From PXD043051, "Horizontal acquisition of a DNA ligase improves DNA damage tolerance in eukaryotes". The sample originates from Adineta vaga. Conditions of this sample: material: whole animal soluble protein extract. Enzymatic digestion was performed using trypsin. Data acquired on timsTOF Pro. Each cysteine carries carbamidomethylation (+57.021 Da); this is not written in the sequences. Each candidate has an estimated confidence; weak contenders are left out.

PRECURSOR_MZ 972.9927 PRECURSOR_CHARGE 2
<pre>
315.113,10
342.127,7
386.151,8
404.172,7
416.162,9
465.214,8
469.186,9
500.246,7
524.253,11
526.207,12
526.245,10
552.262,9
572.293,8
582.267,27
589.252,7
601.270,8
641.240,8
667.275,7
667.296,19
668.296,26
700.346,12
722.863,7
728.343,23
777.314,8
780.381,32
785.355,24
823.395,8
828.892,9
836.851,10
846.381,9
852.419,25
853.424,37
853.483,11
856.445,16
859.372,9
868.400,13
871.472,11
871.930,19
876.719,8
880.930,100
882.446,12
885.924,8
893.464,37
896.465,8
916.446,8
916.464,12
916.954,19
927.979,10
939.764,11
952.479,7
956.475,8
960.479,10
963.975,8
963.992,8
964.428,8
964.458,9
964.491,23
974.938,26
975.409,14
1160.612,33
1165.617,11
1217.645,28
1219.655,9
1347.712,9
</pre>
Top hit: IAGPCTQGPGIIIDEEFK
Chance of being right: 0.99
Runners-up: none close
Theoretical neutral mass: 1943.9663 Da
Backbone bonds with an ion: 9 of 17
Precursor neutral mass: 1943.971 Da
Termini: one end was not made by the enzyme
Stretches of unproven order: P4-Q7, P9-I11, E15-K18
Fragment matches: {"315.113": "int GPC", "386.151": "int AGPC", "416.162": "int GPCT", "552.262": "y(4)", "572.293": "y(10)-NH3^2", "582.267": "b(6)-H2O", "667.296": "y(5)", "700.346": "a(7)", "728.343": "b(7)", "780.381": "y(6)", "785.355": "b(8)", "852.419": "y(15)^2", "871.930": "y(16)-H2O^2", "880.930": "y(16)^2", "893.464": "y(7)", "916.446": "y(17)^2", "963.992": "parent-H2O^2", "964.491": "parent-NH3^2", "1160.612": "y(10)", "1165.617": "b(12)", "1217.645": "y(11)"}